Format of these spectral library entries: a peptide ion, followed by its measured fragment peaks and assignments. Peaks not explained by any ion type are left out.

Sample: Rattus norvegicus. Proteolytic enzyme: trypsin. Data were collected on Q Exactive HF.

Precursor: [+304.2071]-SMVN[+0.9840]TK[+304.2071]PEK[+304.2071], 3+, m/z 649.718
(305.21, 27) (whole tag),
(392.25, 16) (b1),
(451.32, 36) (y1),
(677.42, 100) (y3),
(737.38, 51) (b4),
(1210.77, 36) (y5),
(1270.73, 42) (b6)
Probability: 95%

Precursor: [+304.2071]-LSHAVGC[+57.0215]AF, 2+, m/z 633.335
(110.07, 22) (H immonium),
(120.08, 3) (F immonium),
(166.09, 4) (y1),
(204.08, 4) (int(C[+57.0215]A-CO)),
(218.06, 5) (int(GC[+57.0215])),
(232.08, 4) (int(C[+57.0215]A)),
(237.12, 4) (y2),
(289.10, 4) (int(GC[+57.0215]A)),
(305.21, 3) (whole tag),
(317.13, 3) (int(VGC[+57.0215])),
(390.30, 2) (a1),
(418.30, 10) (b1),
(487.32, 4) (b2-H2O),
(505.33, 25) (b2),
(614.39, 36) (a3),
(624.38, 16) (b3-H2O),
(642.39, 100) (b3),
(685.43, 10) (a4),
(713.43, 77) (b4),
(784.50, 10) (a5),
(812.49, 17) (b5),
(869.52, 20) (b6),
(1001.55, 16) (a7),
(1029.55, 7) (b7)
Probability: 99%